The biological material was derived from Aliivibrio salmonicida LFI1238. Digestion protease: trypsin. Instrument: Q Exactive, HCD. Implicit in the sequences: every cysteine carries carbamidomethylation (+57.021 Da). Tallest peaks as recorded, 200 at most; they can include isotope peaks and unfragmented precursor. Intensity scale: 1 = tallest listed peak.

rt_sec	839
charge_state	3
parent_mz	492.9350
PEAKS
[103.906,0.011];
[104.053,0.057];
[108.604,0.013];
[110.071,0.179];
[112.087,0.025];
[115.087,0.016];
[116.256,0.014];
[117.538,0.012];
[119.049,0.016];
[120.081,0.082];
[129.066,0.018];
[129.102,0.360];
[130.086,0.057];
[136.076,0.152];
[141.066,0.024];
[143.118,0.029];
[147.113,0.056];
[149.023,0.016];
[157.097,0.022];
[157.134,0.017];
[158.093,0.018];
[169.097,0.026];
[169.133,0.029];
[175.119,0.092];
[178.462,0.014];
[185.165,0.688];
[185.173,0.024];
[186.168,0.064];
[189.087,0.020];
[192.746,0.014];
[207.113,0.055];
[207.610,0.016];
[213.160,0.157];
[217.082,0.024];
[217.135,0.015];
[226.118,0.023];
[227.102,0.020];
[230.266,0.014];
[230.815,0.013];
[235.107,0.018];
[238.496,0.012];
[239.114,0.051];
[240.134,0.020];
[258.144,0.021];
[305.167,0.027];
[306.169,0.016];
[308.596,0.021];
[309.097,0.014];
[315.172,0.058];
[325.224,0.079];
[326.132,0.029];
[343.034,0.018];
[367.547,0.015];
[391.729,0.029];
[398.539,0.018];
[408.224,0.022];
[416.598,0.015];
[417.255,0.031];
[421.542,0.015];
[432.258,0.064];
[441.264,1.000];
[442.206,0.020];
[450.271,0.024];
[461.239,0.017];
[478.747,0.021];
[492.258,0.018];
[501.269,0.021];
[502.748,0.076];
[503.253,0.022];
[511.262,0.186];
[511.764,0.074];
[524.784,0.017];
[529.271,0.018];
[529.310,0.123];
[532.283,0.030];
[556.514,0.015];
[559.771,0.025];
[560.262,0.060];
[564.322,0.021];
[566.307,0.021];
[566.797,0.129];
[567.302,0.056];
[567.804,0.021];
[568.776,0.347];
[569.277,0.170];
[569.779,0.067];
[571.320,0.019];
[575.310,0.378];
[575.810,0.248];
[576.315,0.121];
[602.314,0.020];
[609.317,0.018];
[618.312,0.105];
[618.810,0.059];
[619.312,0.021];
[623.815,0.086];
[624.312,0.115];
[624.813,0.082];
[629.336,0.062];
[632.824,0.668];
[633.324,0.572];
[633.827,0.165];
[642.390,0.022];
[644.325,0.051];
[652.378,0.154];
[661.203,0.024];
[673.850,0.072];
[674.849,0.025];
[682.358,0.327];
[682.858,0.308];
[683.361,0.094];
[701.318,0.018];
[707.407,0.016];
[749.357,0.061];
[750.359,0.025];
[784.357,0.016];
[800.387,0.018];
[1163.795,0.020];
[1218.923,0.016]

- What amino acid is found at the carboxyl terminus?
  K (lysine).

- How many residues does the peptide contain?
  13 residues in total.

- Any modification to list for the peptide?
  No.

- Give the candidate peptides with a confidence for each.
  IVDTGGRVDRFNK, almost certain, 99%

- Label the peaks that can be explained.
  y1: 147.113
y3: 408.224
y4: 564.322
y9^2: 524.784
y10^2: 575.310
y11^2: 632.824
y12^2: 682.358
b2: 213.160
y1-18: 129.102
y1-17: 130.086
y10-18^2: 566.307
y10-17^2: 566.797
y11-18^2: 623.815
y11-17^2: 624.312
y12-17^2: 673.850
a2: 185.165
imm(R-17): 112.087
imm(F): 120.081
a2 M+1: 186.168
y10-17^2 M+1: 567.302
y10-17^2 M+2: 567.804
y10^2 M+1: 575.810
y10^2 M+2: 576.315
y11-17^2 M+1: 624.813
y11^2 M+1: 633.324
y11^2 M+2: 633.827
y12^2 M+1: 682.858
y12^2 M+2: 683.361

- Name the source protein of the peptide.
  Large ribosomal subunit protein bL31 (rpmE, B6EMM4), residues 51 to 63.